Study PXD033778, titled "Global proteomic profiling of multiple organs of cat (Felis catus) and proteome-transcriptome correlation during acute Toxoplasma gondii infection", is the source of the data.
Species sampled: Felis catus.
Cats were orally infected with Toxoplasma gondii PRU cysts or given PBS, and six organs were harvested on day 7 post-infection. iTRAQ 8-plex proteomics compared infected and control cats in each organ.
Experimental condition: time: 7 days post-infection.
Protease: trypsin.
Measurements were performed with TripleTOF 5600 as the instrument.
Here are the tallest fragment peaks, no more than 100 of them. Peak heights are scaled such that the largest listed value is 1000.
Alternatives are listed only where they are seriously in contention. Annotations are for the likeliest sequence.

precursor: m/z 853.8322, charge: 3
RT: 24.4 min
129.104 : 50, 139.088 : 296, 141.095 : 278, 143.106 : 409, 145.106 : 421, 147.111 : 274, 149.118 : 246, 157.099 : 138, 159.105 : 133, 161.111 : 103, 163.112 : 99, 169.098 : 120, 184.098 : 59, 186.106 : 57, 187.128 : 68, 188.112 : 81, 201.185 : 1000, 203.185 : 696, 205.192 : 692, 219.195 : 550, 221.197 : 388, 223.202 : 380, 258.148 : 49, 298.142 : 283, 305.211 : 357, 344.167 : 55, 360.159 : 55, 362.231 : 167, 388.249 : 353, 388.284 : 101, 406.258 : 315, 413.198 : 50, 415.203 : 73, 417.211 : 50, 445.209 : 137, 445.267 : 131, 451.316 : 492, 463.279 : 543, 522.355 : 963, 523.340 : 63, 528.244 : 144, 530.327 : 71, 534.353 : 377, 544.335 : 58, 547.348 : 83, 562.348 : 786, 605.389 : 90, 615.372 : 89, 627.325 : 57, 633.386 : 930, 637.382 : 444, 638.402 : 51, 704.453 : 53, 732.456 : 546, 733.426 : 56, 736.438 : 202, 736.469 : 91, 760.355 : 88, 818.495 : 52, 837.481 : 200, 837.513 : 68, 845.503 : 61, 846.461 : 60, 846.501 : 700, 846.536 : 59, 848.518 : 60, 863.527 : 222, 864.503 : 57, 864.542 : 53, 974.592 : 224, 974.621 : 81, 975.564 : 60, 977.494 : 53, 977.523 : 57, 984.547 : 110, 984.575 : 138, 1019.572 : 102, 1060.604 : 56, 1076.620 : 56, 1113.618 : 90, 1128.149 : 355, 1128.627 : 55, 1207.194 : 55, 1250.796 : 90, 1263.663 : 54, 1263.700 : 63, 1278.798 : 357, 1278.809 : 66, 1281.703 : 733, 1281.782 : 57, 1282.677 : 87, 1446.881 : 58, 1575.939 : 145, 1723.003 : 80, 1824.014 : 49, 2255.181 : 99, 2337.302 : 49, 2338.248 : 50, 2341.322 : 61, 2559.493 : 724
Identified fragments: {"y2": 522.36, "b4": 633.39, "b3": 562.35, "y9": 1281.70, "precursor": 2559.49, "b6": 846.50, "b5": 732.46, "b2": 463.28, "y1": 451.32, "y3": 637.38, "a3": 534.35, "intact tag": 305.21, "b7": 1278.80, "b1": 406.26, "internal PAE": 298.14, "y4": 736.44, "b10": 1575.94, "internal GV": 157.10, "y6": 984.58, "internal PAEF": 445.21, "b2-H2O": 445.27, "internal PA": 169.10, "b14++": 1019.57, "a7": 1250.80, "a4": 605.39, "y7": 1113.62, "b4-H2O": 615.37, "internal NK(itraq8)": 547.35, "b11": 1723.00, "y5": 837.51, "y9-H2O": 1263.70, "b3-H2O": 544.34, "b9": 1446.88, "internal GV-CO": 129.10, "b12": 1824.01}
Top hit: (itraq8)-TGVAVNK(itraq8)PAEFTVDAK(itraq8)
How sure: very high
Modifications: an iTRAQ 8-plex tag on the N-terminus, an iTRAQ 8-plex tag on K7 and an iTRAQ 8-plex tag on K16
Formula: C94[13C]21H191N28[15N]3O33
Explained intensity: 50%
Protein's organism: Felis catus
Neutral mass: 2558.475 Da
Residues whose order the peaks leave open: P8-A9